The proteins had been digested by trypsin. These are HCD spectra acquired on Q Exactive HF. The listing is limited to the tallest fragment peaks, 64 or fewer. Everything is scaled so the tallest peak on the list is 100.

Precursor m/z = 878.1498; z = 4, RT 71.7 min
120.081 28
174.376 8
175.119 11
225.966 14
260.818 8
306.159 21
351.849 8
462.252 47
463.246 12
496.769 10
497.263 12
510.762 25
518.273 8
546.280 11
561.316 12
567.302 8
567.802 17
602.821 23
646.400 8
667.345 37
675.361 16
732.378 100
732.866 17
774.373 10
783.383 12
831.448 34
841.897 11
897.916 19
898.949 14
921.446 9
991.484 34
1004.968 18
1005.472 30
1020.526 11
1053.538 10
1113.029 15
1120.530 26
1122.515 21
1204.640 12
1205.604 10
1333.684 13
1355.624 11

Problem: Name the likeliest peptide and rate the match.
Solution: DHDKPISQVLAEMTDGGVDFSM[Oxidation]EC[Carbamidomethyl]VGNVGVMR
Confidence: secure, 99%

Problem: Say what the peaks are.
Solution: 175.119 [y(1)]; 306.159 [y(2)]; 462.252 [y(4)]; 561.316 [y(5)]; 675.361 [y(6)]; 732.378 [y(7)]; 831.448 [y(8)]; 991.484 [y(9)]; 1120.530 [y(10)]; 921.446 [b(8)]; 1020.526 [b(9)]; 510.762 [b(9)^2]; 567.302 [b(10)^2]; 1204.640 [b(11)]; 602.821 [b(11)^2]; 1333.684 [b(12)]; 667.345 [b(12)^2]; 732.866 [b(13)^2]; 783.383 [b(14)^2]; 897.916 [b(17)^2]; 1004.968 [b(19)^2]; 774.373 [b(14)-H2O^2]; 1113.029 [b(21)-H2O^2]; 120.081 [imm(F)]; 1005.472 [b(19)^2 M+1]

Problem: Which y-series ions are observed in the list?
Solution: y1, y2, y4, y5, y6, y7, y8, y9 and y10.

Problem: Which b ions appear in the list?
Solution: b8, b9, b10, b11, b12, b13, b14, b17 and b19.

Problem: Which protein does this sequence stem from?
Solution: S-(hydroxymethyl)glutathione dehydrogenase (SMAX5B_003413, A0A2U9CJW7), residues 773 to 804 (other genes whose proteins hold it: 2).

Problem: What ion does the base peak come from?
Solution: Assignment for m/z 732.378: y(7), i.e. the last 7 residues (GNVGVMR), charge 1+.